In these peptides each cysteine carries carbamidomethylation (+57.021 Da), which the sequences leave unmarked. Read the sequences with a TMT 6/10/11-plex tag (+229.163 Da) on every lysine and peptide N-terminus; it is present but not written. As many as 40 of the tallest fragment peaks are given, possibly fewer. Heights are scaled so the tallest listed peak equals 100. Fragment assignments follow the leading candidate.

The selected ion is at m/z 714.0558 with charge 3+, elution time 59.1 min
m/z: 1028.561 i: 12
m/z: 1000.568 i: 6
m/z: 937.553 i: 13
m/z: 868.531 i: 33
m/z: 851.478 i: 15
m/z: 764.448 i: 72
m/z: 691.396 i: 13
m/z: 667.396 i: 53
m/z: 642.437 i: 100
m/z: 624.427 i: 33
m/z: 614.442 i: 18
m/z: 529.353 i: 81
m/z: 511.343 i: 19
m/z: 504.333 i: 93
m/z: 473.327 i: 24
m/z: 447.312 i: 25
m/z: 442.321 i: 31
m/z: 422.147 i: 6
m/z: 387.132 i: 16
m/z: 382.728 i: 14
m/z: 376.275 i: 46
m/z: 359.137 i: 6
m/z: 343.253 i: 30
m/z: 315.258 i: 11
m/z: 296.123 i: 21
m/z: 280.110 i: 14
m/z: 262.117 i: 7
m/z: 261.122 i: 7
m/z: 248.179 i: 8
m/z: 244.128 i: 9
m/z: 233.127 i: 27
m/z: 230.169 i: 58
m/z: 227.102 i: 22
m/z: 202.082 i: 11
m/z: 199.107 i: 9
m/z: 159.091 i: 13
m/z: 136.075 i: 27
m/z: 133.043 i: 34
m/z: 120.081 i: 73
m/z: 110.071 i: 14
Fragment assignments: 376.275: y1, 447.312: y2, 504.333: y3, 667.396: y4, 764.448: y5, 382.728: y5^2+, 851.478: y6, 343.253: b1, 442.321: b2, 529.353: b3, 642.437: b4, 868.531: b6, 1028.561: b7, 511.343: b3-H2O, 624.427: b4-H2O, 315.258: a1, 614.442: a4, 1000.568: a7, 199.107: int(PE-CO), 202.082: int(NS), 227.102: int(PE), 233.127: int(PY-CO), 261.122: int(PY), 262.117: int(FN), 387.132: int(PEC), 422.147: int(CFN), 120.081: immonium F, 133.043: immonium C(cam), 136.075: immonium Y, 230.169: tag ion
Top hit: IVSLPECFNSPYGAK (confidence 0.99)
Error: +0.7 ppm
Backbone bonds with an ion: 12 of 14
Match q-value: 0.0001
Source protein: Omega-amidase NIT2 (NIT2, Q9NQR4)
Position in protein: 38-52
Order taken from the database: P5-E6, F8-N9

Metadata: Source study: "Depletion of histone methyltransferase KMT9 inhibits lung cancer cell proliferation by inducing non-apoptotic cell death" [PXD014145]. Sample species: Homo sapiens. Experimental condition: strain: A549; material: cells; time: 3 days after transfection; medium: DMEM with 10% fetal calf serum; mixed conditions: siControl and siKMT9alpha knock-down, 4 replicates each. Enzymatic digestion was performed using trypsin. Instrument: Q Exactive (fragmentation by HCD).